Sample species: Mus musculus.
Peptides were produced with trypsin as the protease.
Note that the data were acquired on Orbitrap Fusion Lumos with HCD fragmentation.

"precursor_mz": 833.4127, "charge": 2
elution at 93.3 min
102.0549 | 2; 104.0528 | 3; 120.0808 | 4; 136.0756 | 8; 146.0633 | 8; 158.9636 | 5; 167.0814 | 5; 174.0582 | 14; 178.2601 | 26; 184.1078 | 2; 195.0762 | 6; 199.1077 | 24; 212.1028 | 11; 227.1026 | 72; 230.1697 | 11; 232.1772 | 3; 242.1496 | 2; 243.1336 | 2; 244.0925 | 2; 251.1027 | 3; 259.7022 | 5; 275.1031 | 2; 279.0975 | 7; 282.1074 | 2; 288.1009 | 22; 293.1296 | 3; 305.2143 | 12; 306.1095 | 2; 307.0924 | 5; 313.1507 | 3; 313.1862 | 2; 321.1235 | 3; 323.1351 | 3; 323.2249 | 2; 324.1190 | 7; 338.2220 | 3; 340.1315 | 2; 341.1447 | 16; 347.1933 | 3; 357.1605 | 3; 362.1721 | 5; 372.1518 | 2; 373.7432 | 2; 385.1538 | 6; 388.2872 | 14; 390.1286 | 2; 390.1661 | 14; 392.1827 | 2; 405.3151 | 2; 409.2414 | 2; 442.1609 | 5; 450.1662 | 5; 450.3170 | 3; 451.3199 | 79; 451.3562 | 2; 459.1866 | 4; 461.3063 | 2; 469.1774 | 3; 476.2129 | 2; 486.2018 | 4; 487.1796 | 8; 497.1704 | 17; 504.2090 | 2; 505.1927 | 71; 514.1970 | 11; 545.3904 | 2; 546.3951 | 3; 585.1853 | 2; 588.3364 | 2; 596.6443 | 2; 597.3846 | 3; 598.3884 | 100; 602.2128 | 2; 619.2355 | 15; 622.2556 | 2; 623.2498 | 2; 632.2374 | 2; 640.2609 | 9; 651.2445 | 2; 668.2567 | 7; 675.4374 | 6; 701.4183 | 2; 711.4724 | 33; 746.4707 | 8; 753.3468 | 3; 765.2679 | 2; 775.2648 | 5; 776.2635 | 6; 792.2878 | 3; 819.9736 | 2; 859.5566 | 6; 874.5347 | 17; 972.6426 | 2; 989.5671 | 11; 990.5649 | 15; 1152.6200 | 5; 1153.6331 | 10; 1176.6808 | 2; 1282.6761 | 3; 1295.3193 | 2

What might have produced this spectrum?
- (+42.01)-MNPEYDYLFK(+304.21) (confidence 0.99)

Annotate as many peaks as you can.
[(451.3199, "y_1"), (598.3884, "y_2"), (711.4724, "y_3"), (874.5347, "y_4"), (989.5671, "y_5"), (1152.6200, "y_6"), (174.0582, "b_1"), (288.1009, "b_2"), (385.1538, "b_3"), (514.1970, "b_4"), (792.2878, "b_6"), (497.1704, "b_4-17"), (775.2648, "b_6-17"), (146.0633, "a_1"), (357.1605, "a_3"), (486.2018, "a_4"), (323.1351, "internal-NPE-18"), (341.1447, "internal-NPE"), (390.1661, "internal-PEY"), (392.1827, "internal-DYL"), (442.1609, "internal-YDY"), (504.2090, "internal-NPEY"), (505.1927, "internal-PEYD"), (668.2567, "internal-PEYDY"), (102.0549, "immonium E"), (104.0528, "immonium M"), (120.0808, "immonium F"), (136.0756, "immonium Y"), (305.2143, "intact tag")]

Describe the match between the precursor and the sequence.
Referenced to the computed m/z of 833.4113, the error is +1.7 ppm.